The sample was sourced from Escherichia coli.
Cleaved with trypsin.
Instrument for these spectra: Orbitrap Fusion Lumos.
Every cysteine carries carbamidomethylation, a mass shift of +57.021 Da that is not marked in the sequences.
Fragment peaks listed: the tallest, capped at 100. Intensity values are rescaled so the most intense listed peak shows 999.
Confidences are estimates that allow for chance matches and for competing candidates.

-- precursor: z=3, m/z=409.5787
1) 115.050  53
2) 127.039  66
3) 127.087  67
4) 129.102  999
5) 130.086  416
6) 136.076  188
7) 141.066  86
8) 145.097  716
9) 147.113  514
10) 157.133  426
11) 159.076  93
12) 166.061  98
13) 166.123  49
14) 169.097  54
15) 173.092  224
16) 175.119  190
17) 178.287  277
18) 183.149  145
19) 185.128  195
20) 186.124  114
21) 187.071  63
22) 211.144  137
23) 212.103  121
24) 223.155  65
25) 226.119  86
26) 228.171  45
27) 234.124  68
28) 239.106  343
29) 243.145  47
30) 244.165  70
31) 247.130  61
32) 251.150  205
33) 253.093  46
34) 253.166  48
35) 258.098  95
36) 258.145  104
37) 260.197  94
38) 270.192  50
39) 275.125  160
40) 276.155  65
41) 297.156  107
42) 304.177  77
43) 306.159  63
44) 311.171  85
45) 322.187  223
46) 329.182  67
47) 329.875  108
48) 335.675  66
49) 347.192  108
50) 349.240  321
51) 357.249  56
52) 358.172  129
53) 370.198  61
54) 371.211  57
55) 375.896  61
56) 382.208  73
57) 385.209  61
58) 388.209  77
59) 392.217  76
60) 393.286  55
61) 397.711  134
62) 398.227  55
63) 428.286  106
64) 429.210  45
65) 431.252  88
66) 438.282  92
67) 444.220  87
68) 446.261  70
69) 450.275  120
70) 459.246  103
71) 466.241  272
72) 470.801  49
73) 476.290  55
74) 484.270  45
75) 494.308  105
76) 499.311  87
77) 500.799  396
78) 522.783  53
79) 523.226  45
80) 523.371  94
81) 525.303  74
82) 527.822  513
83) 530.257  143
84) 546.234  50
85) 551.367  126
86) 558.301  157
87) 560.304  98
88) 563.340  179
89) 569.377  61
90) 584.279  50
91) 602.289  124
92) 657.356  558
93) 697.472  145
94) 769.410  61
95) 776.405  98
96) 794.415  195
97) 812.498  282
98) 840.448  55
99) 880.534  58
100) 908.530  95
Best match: TAGGKDLRPALK
P(correct): 0.99
Alternatives: none in contention
PTMs: none
Monoisotopic mass: 1225.7143 Da
Bond coverage: 10 of 11
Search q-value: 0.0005
Source protein: DNA-directed RNA polymerase subunit beta' (rpoC, P0A8T8)
Location: 1068-1079
Organism: Escherichia coli
Stretches of unproven order: L7-R8
Fragment assignments:
m/z 129.10: y(1)-H2O
m/z 145.10: a(2)
m/z 147.11: y(1)
m/z 527.82: y(10)^2
m/z 130.09: y(1)-NH3
m/z 349.24: y(6)^2
m/z 812.50: y(7)
m/z 173.09: b(2)
m/z 563.34: y(11)^2
m/z 697.47: y(6)
m/z 530.26: b(6)
m/z 358.17: internal GGKD
m/z 212.10: b(3)-H2O
m/z 428.29: y(4)
m/z 260.20: y(2)
m/z 438.28: internal LRPA
m/z 499.31: y(9)^2
m/z 375.90: y(11)^3
m/z 470.80: y(8)^2
m/z 166.12: y(3)^2
m/z 243.15: internal GGK
m/z 484.27: b(10)^2